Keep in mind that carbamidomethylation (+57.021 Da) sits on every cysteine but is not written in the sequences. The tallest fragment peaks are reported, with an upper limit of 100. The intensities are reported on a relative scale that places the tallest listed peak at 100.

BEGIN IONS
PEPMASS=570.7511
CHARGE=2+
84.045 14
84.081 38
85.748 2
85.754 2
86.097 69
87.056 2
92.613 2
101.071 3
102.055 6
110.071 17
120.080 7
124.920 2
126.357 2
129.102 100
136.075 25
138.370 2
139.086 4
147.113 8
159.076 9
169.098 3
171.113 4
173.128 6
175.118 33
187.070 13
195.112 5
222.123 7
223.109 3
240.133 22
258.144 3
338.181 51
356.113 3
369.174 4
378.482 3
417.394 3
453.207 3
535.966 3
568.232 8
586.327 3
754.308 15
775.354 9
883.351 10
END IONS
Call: EKEWDDYR (99%)
PTMs: none; Chemical formula: C50H69N13O18; Monoisotopic mass: 1139.4884 Da; Mass error: -0.6 ppm; Bond coverage: 6 of 7; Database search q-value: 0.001; From protein: Glutamine synthetase (CDV28_1183, A0A521G116); Neutral mass: 1139.488 Da
Annotation:
y2	338.181
imm K-17	84.081
y1	175.118
imm Y	136.075
b2-18	240.133
y5	754.308
imm E-18	84.045
y6	883.351
y4	568.232
a1	102.055
b3-18	369.174
y3	453.207
b2	258.144

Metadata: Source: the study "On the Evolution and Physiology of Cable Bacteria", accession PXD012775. The biological material was derived from Candidatus Electronema. Conditions of this sample: material: freshwater sediment enrichment lysate. Proteins were cut into peptides with trypsin. The mass spectrometer used for acquisition was Q Exactive. Note that fragments of known charge are reported as if singly charged.